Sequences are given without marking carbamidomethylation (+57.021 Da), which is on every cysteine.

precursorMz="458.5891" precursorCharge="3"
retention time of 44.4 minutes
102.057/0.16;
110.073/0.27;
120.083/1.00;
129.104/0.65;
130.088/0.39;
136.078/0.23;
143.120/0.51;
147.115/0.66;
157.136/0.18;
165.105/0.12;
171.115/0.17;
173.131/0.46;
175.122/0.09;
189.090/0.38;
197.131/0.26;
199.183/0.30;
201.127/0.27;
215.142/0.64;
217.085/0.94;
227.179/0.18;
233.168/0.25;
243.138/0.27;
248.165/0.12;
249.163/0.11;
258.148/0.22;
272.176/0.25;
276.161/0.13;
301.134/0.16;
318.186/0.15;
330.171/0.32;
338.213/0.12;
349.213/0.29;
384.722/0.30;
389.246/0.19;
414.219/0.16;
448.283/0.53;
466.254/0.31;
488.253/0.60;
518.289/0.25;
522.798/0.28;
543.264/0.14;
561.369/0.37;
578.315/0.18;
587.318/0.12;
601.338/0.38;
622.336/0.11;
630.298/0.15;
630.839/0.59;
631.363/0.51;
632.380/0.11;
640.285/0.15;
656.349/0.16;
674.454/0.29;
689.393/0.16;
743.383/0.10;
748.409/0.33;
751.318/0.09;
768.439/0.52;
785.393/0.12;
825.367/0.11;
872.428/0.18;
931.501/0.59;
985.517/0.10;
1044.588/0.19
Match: ISEIYHIELEK
Probability correct: 0.99
Modifications: none
Chemical formula: C63H100N14O20
Theoretical neutral mass: 1372.7238 Da
Mass error: +15.7 ppm
Explained intensity: 42%
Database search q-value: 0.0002
Protein: Putative transcriptional regulator (MarR family) (BTBSAS_280001, A0A1D2LNV3)
Observed mass: 1372.745 Da
Assigned peaks: 102.057 -> imm. E, 110.073 -> imm. H, 129.104 -> y1-H2O+, 130.088 -> y1-NH3+, 136.078 -> imm. Y, 147.115 -> y1+, 173.131 -> a2+, 201.127 -> b2+, 258.148 -> y2-H2O+, 276.161 -> y2+, 330.171 -> b3+, 384.722 -> y6++, 389.246 -> y3+, 414.219 -> int IYH, 466.254 -> y7++, 518.289 -> y4+, 522.798 -> y8++, 543.264 -> int EIYH, 578.315 -> y9-H2O++, 587.318 -> y9++, 630.839 -> y10++, 743.383 -> b6+, 768.439 -> y6+, 931.501 -> y7+, 985.517 -> b8+, 1044.588 -> y8+

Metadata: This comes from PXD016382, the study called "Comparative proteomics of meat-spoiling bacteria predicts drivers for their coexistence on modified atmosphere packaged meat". Sample conditions: material: bacterial cells; medium: meat simulation medium; time: exponential growth phase. The digestion used trypsin. Data were collected with HCD fragmentation on Q Exactive HF-X.